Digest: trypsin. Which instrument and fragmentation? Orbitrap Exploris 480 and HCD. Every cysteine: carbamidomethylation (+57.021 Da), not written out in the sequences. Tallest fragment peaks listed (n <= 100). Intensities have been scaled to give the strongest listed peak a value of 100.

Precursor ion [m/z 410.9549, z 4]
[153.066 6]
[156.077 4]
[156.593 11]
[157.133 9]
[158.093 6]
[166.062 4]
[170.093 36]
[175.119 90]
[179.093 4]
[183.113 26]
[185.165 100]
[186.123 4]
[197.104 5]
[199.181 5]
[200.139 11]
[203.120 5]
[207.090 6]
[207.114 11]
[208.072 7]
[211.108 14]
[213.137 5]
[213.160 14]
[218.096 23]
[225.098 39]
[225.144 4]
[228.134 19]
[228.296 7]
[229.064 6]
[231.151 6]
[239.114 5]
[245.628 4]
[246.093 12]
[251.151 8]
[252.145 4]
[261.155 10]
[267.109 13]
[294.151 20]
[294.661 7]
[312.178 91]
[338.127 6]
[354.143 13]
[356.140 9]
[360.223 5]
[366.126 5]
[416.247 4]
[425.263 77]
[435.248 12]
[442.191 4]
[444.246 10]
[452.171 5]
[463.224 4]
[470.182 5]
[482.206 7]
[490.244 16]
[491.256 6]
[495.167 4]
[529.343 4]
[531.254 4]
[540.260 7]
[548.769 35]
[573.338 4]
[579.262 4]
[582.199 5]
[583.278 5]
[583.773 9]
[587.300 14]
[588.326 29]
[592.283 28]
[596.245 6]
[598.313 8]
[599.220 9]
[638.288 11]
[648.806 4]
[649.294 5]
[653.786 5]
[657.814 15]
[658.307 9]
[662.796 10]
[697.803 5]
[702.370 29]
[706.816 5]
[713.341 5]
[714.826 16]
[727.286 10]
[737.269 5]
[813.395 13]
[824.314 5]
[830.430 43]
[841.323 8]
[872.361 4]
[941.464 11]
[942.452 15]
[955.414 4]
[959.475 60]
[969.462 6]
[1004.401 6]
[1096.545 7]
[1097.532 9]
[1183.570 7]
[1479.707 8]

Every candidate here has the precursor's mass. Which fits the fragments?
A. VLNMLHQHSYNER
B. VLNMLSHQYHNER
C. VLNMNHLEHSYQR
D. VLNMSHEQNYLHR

D fits best.

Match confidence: 99%
Assigned peaks: 175.119 is y1 +R | 312.178 is y2 +H | 156.593 is y2^2 | 425.263 is y3 +L | 213.137 is y3^2 | 588.326 is y4 +Y | 702.370 is y5 +N | 830.430 is y6 +Q | 959.475 is y7 +E | 548.769 is y8^2 +H | 1183.570 is y9 +S | 592.283 is y9^2 | 657.814 is y10^2 +M | 714.826 is y11^2 +N | 213.160 is b2 +VL | 158.093 is y1-NH3 | 813.395 is y6-NH3 | 941.464 is y7-H2O | 942.452 is y7-NH3 | 540.260 is y8-NH3^2 | 583.278 is y9-H2O^2 | 583.773 is y9-NH3^2 | 648.806 is y10-H2O^2 | 649.294 is y10-NH3^2 | 185.165 is a2 | 197.104 is int SH-CO | 200.139 is int LN-CO | 207.090 is int SH-H2O | 218.096 is int NM-CO | 225.098 is int SH | 228.134 is int LN | 239.114 is int HE-CO | 246.093 is int NM | 251.151 is int LH | 267.109 is int HE | 338.127 is int MSH-H2O | 354.143 is int SHE | 356.140 is int MSH | 470.182 is int NMSH